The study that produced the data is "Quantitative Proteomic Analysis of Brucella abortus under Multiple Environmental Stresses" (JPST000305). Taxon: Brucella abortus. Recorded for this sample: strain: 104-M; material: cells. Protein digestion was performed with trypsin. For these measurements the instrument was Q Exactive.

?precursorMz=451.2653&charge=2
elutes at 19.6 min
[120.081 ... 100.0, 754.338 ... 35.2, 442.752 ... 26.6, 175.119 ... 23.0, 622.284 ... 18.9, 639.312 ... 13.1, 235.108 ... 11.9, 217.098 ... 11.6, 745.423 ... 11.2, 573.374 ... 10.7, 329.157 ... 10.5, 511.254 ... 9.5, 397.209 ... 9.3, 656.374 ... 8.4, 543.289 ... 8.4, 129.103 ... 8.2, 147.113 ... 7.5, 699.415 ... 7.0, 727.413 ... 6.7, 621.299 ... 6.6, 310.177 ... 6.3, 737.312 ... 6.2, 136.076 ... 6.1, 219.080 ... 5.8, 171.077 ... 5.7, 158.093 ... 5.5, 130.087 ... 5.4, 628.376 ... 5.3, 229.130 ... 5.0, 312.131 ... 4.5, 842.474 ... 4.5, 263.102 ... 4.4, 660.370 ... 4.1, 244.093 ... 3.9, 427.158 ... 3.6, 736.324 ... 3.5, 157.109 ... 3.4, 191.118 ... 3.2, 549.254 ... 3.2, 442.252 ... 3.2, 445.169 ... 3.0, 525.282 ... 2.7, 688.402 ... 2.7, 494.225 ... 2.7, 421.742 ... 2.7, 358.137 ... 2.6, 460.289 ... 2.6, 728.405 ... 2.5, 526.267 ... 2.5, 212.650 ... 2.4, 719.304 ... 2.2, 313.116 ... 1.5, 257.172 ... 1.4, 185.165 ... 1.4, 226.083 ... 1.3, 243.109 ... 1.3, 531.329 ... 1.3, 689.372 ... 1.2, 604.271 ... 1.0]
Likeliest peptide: RGDLTIAR - near certain
Chemical formula: C37H68N14O12; Mass error: +2.1 ppm; Explained intensity: 31%; Cleavages seen: 7 of 7; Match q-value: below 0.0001; Protein: Leucine--tRNA ligase (leuS, Q57B80); Protein's organism: Brucella abortus; Order not fixed by the main ion series: none
Assignments:
m/z 157.11: y1-H2O
m/z 158.09: y1-NH3
m/z 175.12: y1
m/z 229.13: y2-NH3
m/z 312.13: b3-NH3
m/z 329.16: b3
m/z 442.75: precursor-NH3²⁺
m/z 460.29: y4
m/z 525.28: b5-H2O
m/z 526.27: b5-NH3
m/z 543.29: b5
m/z 573.37: y5
m/z 628.38: a6
m/z 656.37: b6
m/z 688.40: y6
m/z 699.42: a7
m/z 727.41: b7
m/z 745.42: y7
Likely interfering peptide: FDQNSYK/2 at m/z 451.21, with y1 147.11, b2 263.10, y2 310.18, y3 397.21, y4 511.25, y5 639.31, y6 754.34